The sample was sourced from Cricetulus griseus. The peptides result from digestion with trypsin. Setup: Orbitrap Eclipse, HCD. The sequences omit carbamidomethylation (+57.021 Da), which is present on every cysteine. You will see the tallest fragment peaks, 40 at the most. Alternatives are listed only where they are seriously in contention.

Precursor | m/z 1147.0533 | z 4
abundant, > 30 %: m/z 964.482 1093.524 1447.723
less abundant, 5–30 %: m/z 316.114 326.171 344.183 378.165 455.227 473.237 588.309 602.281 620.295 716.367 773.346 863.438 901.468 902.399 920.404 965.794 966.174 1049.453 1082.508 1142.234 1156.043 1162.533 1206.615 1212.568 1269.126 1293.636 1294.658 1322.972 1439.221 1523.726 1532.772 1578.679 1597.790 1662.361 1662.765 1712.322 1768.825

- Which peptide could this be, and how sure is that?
  EITFENGEELTEEGLPFLILFHMKEDTESLETFQNEVAR (prob. 0.99)

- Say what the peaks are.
  y5 = 588.309, y6 = 716.367, y7 = 863.438, y8 = 964.482, y9 = 1093.524, y10 = 1206.615, y11 = 1293.636, y13 = 1523.726, y18^2 = 1082.508, y19^2 = 1156.043, y20^2 = 1212.568, y21^2 = 1269.126, y24^2 = 1447.723, y26^2 = 1532.772, y29^2 = 1712.322, b3 = 344.183, b5 = 620.295, b8 = 920.404, b9 = 1049.453, b10 = 1162.533, b14 = 1578.679, y24-17^2 = 1439.221, b3-18 = 326.171, b4-18 = 473.237, b5-18 = 602.281, b7-18 = 773.346, b8-18 = 902.399, int GEE = 316.114, int TFE = 378.165

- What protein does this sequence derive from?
  Endoplasmic reticulum resident protein 44 (Erp44, A0A8C2MU28), residues 247 to 285; the same sequence is also encoded elsewhere (other genes: 1).